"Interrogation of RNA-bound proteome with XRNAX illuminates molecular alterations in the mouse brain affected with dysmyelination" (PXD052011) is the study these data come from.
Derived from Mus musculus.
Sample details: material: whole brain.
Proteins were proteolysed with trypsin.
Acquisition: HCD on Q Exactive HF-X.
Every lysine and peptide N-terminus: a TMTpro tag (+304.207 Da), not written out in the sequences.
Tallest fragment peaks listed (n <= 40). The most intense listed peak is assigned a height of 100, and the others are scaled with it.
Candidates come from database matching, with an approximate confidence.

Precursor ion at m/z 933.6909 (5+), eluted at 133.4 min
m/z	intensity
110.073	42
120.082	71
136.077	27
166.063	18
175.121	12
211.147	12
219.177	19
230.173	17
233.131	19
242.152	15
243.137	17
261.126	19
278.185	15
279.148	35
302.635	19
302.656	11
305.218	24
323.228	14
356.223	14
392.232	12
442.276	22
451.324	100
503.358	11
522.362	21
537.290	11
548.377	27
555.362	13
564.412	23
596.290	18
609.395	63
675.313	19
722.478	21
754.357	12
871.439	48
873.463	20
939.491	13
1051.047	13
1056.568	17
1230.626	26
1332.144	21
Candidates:
* EGPEGAN(deam)LFIYHLPQEFGDQDILQMFMPFGNVISAK isolated at M+2, low, 45%
* EGPEGANLFIYHLPQ(deam)EFGDQDILQMFMPFGNVISAK isolated at M+2, very low, 10%
Measured neutral mass: 4663.418 Da (M+2 peak)
Fragment ions (best match): immonium H = 110.07; immonium F = 120.08; immonium Y = 136.08; intact tag = 305.22; y1 = 451.32; y2 = 522.36; y3 = 609.40; y4 = 722.48; b16++ = 1051.05; b21++ = 1332.14